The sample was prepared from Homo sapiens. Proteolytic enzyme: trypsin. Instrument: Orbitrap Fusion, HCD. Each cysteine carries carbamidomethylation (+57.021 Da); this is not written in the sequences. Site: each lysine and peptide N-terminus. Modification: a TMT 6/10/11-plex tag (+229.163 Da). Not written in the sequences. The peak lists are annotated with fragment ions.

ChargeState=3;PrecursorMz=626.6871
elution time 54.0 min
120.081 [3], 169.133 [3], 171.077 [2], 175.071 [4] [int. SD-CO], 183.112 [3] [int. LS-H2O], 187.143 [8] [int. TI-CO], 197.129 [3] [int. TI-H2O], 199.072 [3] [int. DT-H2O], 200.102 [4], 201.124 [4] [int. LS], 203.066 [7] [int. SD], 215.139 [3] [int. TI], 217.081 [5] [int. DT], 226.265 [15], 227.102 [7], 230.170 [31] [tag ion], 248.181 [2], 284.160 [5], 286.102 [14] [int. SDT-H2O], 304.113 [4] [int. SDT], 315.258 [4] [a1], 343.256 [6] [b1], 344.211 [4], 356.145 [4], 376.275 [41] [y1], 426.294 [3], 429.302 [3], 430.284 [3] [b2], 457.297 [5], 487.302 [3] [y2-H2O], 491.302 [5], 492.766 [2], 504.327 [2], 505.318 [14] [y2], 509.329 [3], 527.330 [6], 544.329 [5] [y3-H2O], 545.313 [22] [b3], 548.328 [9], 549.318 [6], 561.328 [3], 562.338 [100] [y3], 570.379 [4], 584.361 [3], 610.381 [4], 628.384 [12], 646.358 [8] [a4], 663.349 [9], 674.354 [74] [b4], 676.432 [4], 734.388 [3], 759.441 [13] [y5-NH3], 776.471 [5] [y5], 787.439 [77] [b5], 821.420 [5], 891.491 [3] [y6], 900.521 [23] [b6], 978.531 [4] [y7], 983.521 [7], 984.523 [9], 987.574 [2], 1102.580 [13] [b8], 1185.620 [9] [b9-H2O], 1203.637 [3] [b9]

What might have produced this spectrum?
#1 ISDEILSDTIGEK [0.99]

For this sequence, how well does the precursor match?
By calculation the m/z is 626.6872, which means an error of -0.2 ppm.

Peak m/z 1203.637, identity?
For m/z 1203.637, the assignment is b9: the first 9 residues (ISDEILSDT), charge 1+.